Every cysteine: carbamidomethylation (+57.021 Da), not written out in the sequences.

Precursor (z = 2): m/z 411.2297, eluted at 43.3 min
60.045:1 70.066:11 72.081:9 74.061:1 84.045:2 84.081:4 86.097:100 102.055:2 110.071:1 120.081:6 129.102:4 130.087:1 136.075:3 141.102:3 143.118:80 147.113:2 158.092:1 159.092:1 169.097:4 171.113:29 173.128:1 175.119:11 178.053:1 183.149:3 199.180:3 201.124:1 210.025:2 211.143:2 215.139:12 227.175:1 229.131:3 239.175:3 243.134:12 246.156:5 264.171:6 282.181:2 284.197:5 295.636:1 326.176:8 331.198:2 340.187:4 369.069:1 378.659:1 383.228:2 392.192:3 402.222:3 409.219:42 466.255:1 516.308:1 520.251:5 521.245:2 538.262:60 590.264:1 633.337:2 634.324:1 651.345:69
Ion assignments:
m/z 175.119: y1 +R
m/z 246.156: y2 +A
m/z 409.219: y3 +Y
m/z 538.262: y4 +E
m/z 651.345: y5 +L
m/z 326.176: y5++
m/z 171.113: b2 +GL
m/z 284.197: b3 +L
m/z 158.092: y1-NH3
m/z 229.131: y2-NH3
m/z 392.192: y3-NH3
m/z 520.251: y4-H2O
m/z 633.337: y5-H2O
m/z 634.324: y5-NH3
m/z 143.118: a2
m/z 402.222: precursor-H2O++
m/z 199.180: int. LL-CO
m/z 215.139: int. LE-CO
m/z 227.175: int. LL
m/z 243.134: int. LE
m/z 84.045: immonium E-H2O
m/z 86.097: immonium L/I
m/z 102.055: immonium E
m/z 136.075: immonium Y
Peptide candidates:
* GLLEYAR: 98%
Calculated mass: 820.4443 Da | Error: +0.7 ppm | Intensity explained: 84% | Bond coverage: 5 of 6 | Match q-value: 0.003 | Precursor neutral mass: 820.445 Da | Termini: one end was not made by the enzyme

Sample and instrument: Species sampled: Homo sapiens. Sample conditions: strain: HEK-293T; material: cells. The proteins underwent trypsin digestion. Tandem mass spectra were obtained on Q Exactive by means of HCD fragmentation.